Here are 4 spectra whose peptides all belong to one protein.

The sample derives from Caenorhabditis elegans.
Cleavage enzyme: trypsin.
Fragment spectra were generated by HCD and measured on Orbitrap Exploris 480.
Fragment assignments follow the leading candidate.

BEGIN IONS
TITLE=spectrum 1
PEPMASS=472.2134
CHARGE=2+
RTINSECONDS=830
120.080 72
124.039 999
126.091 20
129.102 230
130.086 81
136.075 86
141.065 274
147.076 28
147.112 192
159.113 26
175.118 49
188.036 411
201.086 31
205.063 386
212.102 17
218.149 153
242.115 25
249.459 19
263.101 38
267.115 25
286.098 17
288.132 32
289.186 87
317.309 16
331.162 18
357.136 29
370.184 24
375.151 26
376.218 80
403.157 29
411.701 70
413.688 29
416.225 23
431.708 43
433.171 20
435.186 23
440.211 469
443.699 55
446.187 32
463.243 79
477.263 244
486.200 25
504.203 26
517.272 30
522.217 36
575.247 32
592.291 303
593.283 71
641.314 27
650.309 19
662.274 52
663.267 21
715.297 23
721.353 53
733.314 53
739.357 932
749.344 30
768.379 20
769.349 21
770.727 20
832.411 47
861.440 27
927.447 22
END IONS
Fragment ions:
y1 +K	147.112
y2 +A	218.149
y3 +A	289.186
y4 +S	376.218
y5 +T	477.263
y6 +D	592.291
y7 +F	739.357
y7(2+)	370.184
y8(2+) +M(ox)	443.699
b2 +GM(ox)	205.063
y1-H2O	129.102
y1-NH3	130.086
y6-NH3(2+)	288.132
y7-H2O	721.353
y8-CH4SO(2+)	411.701
y8-NH3(2+)	435.186
b2-CH4SO	141.065
b4-CH4SO	403.157
b5-CH4SO	504.203
b7-CH4SO	662.274
b8-CH4SO	733.314
parent-CH4SO(2+)	440.211
internal FD	263.101
internal TSAA	331.162
internal DTSA	375.151
imm(F)	120.080
Assignment: GM(ox)FDTSAAK (99%)

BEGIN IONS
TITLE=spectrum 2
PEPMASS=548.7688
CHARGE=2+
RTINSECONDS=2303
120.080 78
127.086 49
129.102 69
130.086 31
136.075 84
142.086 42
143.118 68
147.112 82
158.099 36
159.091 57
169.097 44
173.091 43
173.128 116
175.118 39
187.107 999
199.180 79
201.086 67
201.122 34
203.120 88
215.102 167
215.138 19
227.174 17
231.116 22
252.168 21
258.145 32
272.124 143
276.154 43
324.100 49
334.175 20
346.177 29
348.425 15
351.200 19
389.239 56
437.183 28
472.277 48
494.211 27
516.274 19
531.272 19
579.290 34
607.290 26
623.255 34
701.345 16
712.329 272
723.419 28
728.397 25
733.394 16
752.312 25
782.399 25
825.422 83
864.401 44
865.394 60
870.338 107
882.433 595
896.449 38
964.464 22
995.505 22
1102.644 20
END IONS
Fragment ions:
y1 +K	147.112
y2 +E	276.154
y3 +L	389.239
y5 +YC(cam)	712.329
y7 +GL	882.433
b2 +DV	215.102
b3 +G	272.124
y1-H2O	129.102
y1-NH3	130.086
y2-H2O	258.145
a2	187.107
internal YC(cam)	324.100
internal GLY	334.175
internal LYC(cam)	437.183
imm(Y)	136.075
Assignment: DVGLYC(cam)LEK (99%)

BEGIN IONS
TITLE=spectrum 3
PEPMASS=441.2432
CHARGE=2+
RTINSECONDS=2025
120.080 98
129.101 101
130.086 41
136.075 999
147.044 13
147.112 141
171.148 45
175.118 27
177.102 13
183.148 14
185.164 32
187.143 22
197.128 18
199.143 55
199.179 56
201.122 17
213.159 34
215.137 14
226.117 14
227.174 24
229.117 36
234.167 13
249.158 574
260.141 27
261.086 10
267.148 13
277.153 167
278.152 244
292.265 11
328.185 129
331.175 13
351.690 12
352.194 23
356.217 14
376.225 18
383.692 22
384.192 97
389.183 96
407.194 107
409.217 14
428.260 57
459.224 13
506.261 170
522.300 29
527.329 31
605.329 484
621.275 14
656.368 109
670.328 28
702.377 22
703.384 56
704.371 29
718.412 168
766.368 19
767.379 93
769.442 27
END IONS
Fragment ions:
y1 +K	147.112
y2 +M	278.152
y3 +E	407.194
y4 +V	506.261
y5 +V	605.329
y6 +L	718.412
b2 +YL	277.153
b3 +V	376.225
y1-H2O	129.101
y1-NH3	130.086
y2-H2O	260.141
y3-H2O	389.183
a2	249.158
internal VV-CO	171.148
internal LV-CO	185.164
internal VV	199.143
internal VE-CO	201.122
internal LV	213.159
internal VE	229.117
internal VVE	328.185
internal VVEM	459.224
imm(Y)	136.075
Assignment: YLVVEMK (99%)

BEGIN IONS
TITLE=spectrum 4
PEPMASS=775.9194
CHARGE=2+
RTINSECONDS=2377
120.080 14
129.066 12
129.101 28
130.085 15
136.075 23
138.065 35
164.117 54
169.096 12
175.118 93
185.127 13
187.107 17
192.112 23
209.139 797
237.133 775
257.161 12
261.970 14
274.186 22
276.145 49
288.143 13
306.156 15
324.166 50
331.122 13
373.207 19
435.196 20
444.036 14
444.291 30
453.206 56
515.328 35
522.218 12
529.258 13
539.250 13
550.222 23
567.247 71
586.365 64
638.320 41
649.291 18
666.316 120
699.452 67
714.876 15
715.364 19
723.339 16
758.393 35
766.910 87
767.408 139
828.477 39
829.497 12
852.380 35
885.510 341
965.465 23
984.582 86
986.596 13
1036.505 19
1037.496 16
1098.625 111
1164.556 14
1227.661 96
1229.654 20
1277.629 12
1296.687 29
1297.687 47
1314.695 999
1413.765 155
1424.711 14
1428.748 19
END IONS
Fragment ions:
y1 +R	175.118
y2 +V	274.186
y4 +GI	444.291
y5 +A	515.328
y6 +A	586.365
y7 +L	699.452
y9 +GE	885.510
y10 +V	984.582
y11 +N	1098.625
y12 +E	1227.661
y13 +S	1314.695
y14 +V	1413.765
b2 +HV	237.133
b3 +S	324.166
b4 +E	453.206
b5 +N	567.247
b6 +V	666.316
b7 +G	723.339
b8 +E	852.380
b9 +L	965.465
b10 +A	1036.505
b12 +AG	1164.556
b13 +I	1277.629
y2-NH3	257.161
y13-H2O	1296.687
b3-H2O	306.156
b4-H2O	435.196
b5-NH3	550.222
b6-NH3	649.291
a2	209.139
a5	539.250
a6	638.320
parent-H2O(2+)	766.910
parent-NH3(2+)	767.408
internal AG	129.066
internal VS-H2O	169.096
internal LA	185.127
internal VS	187.107
internal SEN	331.122
Assignment: HVSENVGELAAGIVR (99%)

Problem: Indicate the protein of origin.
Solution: COP9 signalosome complex subunit 3 (csn-3, Q9N425).

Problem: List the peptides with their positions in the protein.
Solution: HVSENVGELAAGIVR (44-58), GMFDTSAAK (93-101), DVGLYCLEK (141-149), YLVVEMK (377-383).

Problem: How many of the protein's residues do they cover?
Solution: Sequence coverage is 8% (40 of 501 residues).